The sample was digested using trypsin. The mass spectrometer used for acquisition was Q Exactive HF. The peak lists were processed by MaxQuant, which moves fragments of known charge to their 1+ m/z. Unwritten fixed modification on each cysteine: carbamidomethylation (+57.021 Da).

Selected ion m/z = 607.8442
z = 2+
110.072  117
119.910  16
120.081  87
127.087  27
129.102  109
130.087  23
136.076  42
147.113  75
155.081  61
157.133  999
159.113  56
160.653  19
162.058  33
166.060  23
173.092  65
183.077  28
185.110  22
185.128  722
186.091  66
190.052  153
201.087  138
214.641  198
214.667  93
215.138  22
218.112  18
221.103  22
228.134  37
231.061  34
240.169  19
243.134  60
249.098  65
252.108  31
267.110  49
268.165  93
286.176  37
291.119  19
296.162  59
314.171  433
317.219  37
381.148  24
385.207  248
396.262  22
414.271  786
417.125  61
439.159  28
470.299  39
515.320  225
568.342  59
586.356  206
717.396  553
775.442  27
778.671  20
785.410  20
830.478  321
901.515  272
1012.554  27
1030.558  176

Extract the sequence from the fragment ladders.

Precursor m/z 607.8442 at 2+ works out to 1213.674 Da neutral mass.

From a start of water plus a proton (19.018), the y ions read from the C-terminal end:
y1 147.113: +128.095 = K
y3 317.219: +170.106 = a gap that fits A + V, or G + L/I (order open)
y4 414.271: +97.052 = P
y5 515.320: +101.049 = T
y6 586.356: +71.036 = A
y7 717.396: +131.040 = M
y8 830.478: +113.082 = L/I
y9 901.515: +71.037 = A
y10 1030.558: +129.043 = E
MH+ - last y ion: 184.12 = a gap that fits A + L/I (order open)

b series, read from the N-terminus, beginning at a proton (1.007):
b2 185.128: +184.121 = a gap that fits A + L/I (order open)
b3 314.171: +129.043 = E
b4 385.207: +71.036 = A

The steps fix [gap 184.121]EALMATP[gap 170.106]K, where a mass stands for residues that they leave open. L is written for L/I.

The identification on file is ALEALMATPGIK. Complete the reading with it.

184.121 Da is AL, whose residues add up to 184.121.
170.106 Da is GI, whose residues add up to 170.106.
The peptide's calculated mass is 1213.674 Da.

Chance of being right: 0.99
Fragment ions:
157.133 → a(2)+
414.271 → y(4)+
185.128 → b(2)+
717.396 → y(7)+
314.171 → b(3)+
830.478 → y(8)+
901.515 → y(9)+
385.207 → b(4)+
515.320 → y(5)+
586.356 → y(6)+
1030.558 → y(10)+
201.087 → EA internal
129.102 → y(1)-H2O+
268.165 → PGI internal
147.113 → y(1)+
173.092 → AT internal
155.081 → PG internal
243.134 → LE internal
296.162 → b(3)-H2O+
568.342 → y(6)-H2O+
317.219 → y(3)+
286.176 → a(3)+
183.077 → EA-H2O internal
1012.554 → y(10)-H2O+
127.087 → PG-CO internal
130.087 → y(1)-NH3+
215.138 → LE-CO internal
396.262 → y(4)-H2O+